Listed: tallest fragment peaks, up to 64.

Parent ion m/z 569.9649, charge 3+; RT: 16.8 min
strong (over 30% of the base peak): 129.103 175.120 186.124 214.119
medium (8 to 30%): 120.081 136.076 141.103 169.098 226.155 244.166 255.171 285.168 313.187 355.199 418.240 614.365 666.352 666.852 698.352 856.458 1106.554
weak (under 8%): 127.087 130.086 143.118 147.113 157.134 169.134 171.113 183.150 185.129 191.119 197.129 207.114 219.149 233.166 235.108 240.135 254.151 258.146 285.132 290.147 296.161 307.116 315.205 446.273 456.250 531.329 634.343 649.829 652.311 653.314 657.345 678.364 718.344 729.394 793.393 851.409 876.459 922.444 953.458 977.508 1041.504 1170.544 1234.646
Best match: NVVPKETFDM[Oxidation]IKDR
Estimated confidence: very strong, 99%
Alternatives: -
Chemical formula: C74H122N20O24S | Monoisotopic mass: 1706.8662 Da | Precursor error: +3.9 ppm | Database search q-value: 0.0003 | Protein match: Uncharacterized protein (NITMOv2_0954, A0A0K2G8V4) | Measured neutral mass: 1706.873 Da | Residues whose order the peaks leave open: N1-V2, T7-F8
Fragment assignments: 175.120 y1 +R; 290.147 y2 +D; 418.240 y3 +K; 531.329 y4 +I; 678.364 y5 +M[Oxidation]; 793.393 y6 +D; 1041.504 y8 +TF; 1170.544 y9 +E; 649.829 y10++ +K; 698.352 y11++ +P; 214.119 b2 +NV; 313.187 b3 +V; 614.365 y5-CH4SO; 729.394 y6-CH4SO; 876.459 y7-CH4SO; 922.444 y7-H2O; 977.508 y8-CH4SO; 1106.554 y9-CH4SO; 1234.646 y10-CH4SO; 666.352 y11-CH4SO++; 296.161 b3-NH3; 186.124 a2; 169.134 internal-VP-CO; 197.129 internal-VP; 226.155 internal-PK; 240.135 internal-KE-H2O; 258.146 internal-KE; 355.199 internal-PKE; 456.250 internal-PKET; 718.344 internal-PKETFD; 120.081 immonium F; 666.852 y11-CH4SO++ M+1

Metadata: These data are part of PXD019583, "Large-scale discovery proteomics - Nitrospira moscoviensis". The sample was sourced from Nitrospira moscoviensis. Sample details: strain: M-1; genome: NZ_CP011801.1; material: cells; medium: NOB mineral salts medium with nitrite; setting: membrane bioreactor, steady state; extract: membrane protein fraction (DDM solubilised). The digestion used trypsin. Data were collected on Q Exactive.